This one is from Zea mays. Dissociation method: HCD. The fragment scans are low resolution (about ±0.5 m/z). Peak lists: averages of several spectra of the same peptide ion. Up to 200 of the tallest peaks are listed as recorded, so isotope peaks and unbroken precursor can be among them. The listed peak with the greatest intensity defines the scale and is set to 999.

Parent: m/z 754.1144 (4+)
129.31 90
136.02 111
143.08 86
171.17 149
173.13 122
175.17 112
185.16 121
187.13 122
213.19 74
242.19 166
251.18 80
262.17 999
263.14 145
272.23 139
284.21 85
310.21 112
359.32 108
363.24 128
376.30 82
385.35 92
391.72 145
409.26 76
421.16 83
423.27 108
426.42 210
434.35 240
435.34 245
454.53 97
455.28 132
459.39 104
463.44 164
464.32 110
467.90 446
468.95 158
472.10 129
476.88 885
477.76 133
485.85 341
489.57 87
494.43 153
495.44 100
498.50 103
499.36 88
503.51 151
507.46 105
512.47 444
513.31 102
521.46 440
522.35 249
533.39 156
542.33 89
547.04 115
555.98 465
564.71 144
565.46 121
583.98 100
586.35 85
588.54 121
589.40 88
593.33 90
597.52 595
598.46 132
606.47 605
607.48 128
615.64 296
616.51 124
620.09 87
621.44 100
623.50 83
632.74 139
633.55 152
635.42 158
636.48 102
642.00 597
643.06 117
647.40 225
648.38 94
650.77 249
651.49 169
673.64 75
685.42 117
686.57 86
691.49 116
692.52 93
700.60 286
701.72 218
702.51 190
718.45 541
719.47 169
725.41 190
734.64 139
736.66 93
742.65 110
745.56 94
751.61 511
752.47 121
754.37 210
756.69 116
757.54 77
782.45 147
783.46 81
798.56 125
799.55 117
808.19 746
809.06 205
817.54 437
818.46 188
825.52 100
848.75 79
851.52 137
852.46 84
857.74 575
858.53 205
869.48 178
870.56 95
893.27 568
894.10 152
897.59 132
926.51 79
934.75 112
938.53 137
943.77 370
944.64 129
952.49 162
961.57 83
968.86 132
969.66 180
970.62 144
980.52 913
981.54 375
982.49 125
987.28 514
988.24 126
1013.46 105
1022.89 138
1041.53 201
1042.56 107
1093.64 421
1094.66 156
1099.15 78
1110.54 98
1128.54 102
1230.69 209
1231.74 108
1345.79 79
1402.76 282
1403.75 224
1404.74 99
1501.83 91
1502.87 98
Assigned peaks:
175.17,y1
262.17,y2
434.35,y4
533.39,y5
647.40,y6
718.45,y7
817.54,y8
409.26,y8++
980.52,y9
1093.64,y10
1230.69,y11
1345.79,y12
673.64,y12++
1402.76,y13
1501.83,y14
751.61,y14++
808.19,y15++
857.74,y16++
893.27,y17++
943.77,y18++
987.28,y19++
1022.89,y20++
725.41,b6
363.24,b6++
782.45,b7
391.72,b7++
869.48,b8
435.34,b8++
485.85,b9++
1041.53,b10
521.46,b10++
1128.54,b11
700.60,b14++
1099.15,b21++
848.75,y16-H2O++
185.16,b2-NH3
593.33,b5-NH3
1110.54,b11-H2O
648.38,y6 iso1
719.47,y7 iso1
783.46,b7 iso1
818.46,y8 iso1
870.56,b8 iso1
981.54,y9 iso1
1042.56,b10 iso1
1094.66,y10 iso1
1231.74,y11 iso1
1403.75,y13 iso1
1502.87,y14 iso1
Match: NSHRDDGSTASTAVLVGDHLYVANVGDSR (prob. 99%)
Calculated mass: 3012.4286 Da; Share of listed intensity explained: 45%; Bond coverage: 22 of 28; Stretches of unproven order: N1-D6, G26-D27